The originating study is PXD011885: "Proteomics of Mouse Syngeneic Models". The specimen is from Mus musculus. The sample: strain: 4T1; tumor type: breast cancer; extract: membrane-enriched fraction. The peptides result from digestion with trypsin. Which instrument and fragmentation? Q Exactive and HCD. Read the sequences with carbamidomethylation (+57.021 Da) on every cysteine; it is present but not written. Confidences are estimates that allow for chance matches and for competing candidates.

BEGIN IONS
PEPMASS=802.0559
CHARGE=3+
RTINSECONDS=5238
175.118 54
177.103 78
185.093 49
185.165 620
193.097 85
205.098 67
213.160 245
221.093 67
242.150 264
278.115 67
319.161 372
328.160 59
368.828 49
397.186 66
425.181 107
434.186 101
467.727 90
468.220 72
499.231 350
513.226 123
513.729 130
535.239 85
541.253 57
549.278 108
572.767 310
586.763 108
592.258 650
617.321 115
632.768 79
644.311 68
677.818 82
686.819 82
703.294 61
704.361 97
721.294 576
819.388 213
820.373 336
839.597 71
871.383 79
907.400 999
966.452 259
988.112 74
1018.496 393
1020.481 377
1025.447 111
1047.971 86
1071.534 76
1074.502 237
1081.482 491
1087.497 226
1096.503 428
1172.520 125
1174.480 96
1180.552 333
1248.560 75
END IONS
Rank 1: VLPSGIGHTTNCFLSVEGTDGDK
Certainty: good
Elemental formula: C102H162N28O37S
Precursor mass error: +3.4 ppm
Share of listed intensity explained: 50%
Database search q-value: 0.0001
Order not fixed by the main ion series: V1-L2, S4-F13, G21-K23
Interpreted peaks: {"y(3)": 319.161, "y(4)": 434.186, "y(5)": 535.239, "y(6)": 592.258, "y(7)": 721.294, "y(8)": 820.373, "y(9)": 907.400, "y(10)": 1020.481, "y(20)^2": 1047.971, "y(21)^2": 1096.503, "b(2)": 213.160, "y(7)-H2O": 703.294, "y(21)-H2O^2": 1087.497, "a(2)": 185.165, "internal PS": 185.093, "internal GHTT": 397.186, "internal PSGIGH": 549.278}